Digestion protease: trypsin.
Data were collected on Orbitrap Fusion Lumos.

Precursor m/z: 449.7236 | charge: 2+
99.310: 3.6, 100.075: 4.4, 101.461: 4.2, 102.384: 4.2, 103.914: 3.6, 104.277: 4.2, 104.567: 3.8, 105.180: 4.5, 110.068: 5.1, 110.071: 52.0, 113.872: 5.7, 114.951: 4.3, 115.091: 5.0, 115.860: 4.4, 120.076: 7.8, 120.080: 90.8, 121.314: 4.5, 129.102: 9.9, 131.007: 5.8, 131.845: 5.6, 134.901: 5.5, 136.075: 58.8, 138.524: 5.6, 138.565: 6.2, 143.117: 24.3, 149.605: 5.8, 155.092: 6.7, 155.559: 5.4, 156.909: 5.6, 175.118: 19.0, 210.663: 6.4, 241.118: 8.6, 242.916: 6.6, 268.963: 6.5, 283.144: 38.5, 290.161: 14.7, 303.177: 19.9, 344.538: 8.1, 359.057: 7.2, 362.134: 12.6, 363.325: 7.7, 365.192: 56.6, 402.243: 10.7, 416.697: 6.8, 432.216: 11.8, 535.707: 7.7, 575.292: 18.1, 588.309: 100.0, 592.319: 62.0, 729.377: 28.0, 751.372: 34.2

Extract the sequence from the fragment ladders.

The precursor ion at m/z 449.7236 carries charge 2+, so its neutral mass is 897.433 Da.

y series, C-terminal residue first, counted from water plus a proton (19.018):
y1 175.118: +156.100 = R
y2 303.177: +128.059 = Q
y3 432.216: +129.039 = E
y(n) 588.309: +156.093 = maybe R, or G + V; order not shown
y(n) 751.372: +163.063 = Y
Remaining mass between the last y ion and MH+: 147.07 = F

That gives FY[156.093 Da]EQR; these steps do not settle the rest.

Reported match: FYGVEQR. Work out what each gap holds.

Gap 156.093 -> GV (156.090)
The whole peptide comes to 897.434 Da, against 897.433 measured.

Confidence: very likely, 95%
Annotation: 120.080: imm. F, 136.075: imm. Y, 175.118: y1, 283.144: a2, 303.177: y2, 432.216: y3, 588.309: y5, 751.372: y6